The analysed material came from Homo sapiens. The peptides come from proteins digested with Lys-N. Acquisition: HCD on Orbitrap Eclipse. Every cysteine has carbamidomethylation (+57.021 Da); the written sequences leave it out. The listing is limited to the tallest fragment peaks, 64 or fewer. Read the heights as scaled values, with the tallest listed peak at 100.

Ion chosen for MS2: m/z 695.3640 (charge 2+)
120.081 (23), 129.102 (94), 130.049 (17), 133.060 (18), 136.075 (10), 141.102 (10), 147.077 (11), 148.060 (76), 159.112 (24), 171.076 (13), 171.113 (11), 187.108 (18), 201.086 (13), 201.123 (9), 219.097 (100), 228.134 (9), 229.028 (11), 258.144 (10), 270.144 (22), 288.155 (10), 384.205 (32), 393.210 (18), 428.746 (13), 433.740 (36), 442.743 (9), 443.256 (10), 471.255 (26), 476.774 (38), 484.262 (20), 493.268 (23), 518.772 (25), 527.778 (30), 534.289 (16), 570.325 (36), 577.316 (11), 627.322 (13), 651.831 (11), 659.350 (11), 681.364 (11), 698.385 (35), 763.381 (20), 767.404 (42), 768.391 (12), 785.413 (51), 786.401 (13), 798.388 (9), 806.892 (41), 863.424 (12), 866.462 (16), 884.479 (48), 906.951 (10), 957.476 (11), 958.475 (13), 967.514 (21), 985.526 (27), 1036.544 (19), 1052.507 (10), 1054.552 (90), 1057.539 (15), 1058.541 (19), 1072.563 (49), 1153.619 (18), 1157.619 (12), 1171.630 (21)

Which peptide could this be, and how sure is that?
KENVVQSVTSVAE
Match probability: 99%

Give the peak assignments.
219.097 is y2, 1054.552 is b10-H2O, 148.060 is y1, 785.413 is b7, 1072.563 is b10, 884.479 is b8, 767.404 is b7-H2O, 570.325 is b5, 433.740 is b8-H2O++, 698.385 is b6, 384.205 is b7-H2O++, 527.778 is b10-H2O++, 985.526 is b9, 471.255 is b4, 159.112 is int. SV-CO, 493.268 is b9++, 270.144 is int. SVT-H2O, 1171.630 is b11, 967.514 is b9-H2O, 484.262 is b9-H2O++, 393.210 is b7++, 187.108 is int. SV, 1153.619 is b11-H2O, 130.049 is y1-H2O, 201.086 is y2-H2O, 768.391 is b7-NH3, 577.316 is b11-H2O++, 171.113 is int. VA, 258.144 is b2, 288.155 is int. SVT, 201.123 is int. VT, 228.134 is int. VQ, 442.743 is b8++